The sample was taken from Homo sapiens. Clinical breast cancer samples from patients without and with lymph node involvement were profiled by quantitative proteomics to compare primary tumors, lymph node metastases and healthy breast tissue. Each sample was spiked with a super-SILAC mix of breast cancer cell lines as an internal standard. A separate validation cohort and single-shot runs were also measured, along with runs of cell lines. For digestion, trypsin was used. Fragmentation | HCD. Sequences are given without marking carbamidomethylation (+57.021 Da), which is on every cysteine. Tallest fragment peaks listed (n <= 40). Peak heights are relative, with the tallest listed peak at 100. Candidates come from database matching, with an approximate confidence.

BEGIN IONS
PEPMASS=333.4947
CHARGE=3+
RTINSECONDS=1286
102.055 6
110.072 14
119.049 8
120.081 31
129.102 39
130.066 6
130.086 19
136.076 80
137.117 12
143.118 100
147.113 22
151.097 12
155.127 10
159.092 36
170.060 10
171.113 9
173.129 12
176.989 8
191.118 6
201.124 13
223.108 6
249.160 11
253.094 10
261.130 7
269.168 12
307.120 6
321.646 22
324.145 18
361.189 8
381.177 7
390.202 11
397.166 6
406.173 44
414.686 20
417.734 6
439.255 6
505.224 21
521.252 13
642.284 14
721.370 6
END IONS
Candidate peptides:
* GIWHN[Deamidated]NEK	95%
* GIWHNN[Deamidated]EK	5%
Modifications: deamidation on N5
Molecular formula: C44H63N13O14
Mass error: +0.5 ppm
Species: Homo sapiens
Fragment ions, assuming the first:
  102.055 immonium E
  110.072 immonium H
  129.102 y1-H2O
  130.066 y2-NH3 2+
  130.086 y1-NH3
  143.118 a2
  147.113 y1
  159.092 immonium W
  171.113 b2
  253.094 internal-HN[Deamidated]
  321.646 y5 2+
  324.145 internal-WH
  390.202 y3
  406.173 y6-NH3 2+
  414.686 y6 2+
  505.224 y4
  642.284 y5